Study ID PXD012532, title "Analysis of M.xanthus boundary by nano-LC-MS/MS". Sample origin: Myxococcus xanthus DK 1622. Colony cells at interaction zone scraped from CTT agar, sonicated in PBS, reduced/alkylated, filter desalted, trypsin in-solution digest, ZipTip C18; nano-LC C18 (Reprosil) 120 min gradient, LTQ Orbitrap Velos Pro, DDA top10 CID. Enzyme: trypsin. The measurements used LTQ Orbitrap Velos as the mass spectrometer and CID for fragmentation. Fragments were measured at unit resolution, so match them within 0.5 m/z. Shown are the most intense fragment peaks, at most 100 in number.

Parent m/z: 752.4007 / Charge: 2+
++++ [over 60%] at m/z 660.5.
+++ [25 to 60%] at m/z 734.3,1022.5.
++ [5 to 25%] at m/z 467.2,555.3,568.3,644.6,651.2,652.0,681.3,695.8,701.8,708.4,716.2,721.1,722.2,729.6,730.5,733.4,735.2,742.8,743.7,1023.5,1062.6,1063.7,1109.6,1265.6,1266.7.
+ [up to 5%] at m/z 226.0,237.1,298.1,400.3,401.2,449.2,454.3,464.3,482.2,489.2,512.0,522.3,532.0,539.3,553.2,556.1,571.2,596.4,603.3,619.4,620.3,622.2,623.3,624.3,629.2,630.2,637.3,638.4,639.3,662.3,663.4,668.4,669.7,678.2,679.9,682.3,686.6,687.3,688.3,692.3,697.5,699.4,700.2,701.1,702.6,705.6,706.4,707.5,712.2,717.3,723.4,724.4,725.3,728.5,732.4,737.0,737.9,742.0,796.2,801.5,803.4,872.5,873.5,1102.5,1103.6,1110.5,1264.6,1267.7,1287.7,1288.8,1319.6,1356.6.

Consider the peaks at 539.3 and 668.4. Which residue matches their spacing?
With a residue mass of 129.0, glutamate (E) matches the gap of 129.1.

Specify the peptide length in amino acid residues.
Residues: 13.

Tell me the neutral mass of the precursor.
Subtract 1.00728 from the m/z and multiply the result by 2: 1502.787 Da.

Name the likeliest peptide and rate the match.
LAPLSPEQEHNLR (confidence 99%)

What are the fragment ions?
464.3 (b5-H2O), 482.2 (b5), 522.3 (y4-NH3), 539.3 (y4), 555.3 (y9^2), 651.2 (y5-NH3 or y11-H2O^2), 660.5 (y11^2), 668.4 (y5), 708.4 (b7), 1022.5 (y8), 1023.5 (y8+i), 1102.5 (b10), 1103.6 (b10+i), 1109.6 (y9), 1110.5 (y9+i), 1319.6 (y11)

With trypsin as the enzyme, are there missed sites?
No missed sites.

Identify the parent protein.
D-lysine 5,6-aminomutase, alpha subunit (kamD, Q1D462), residues 105 to 117.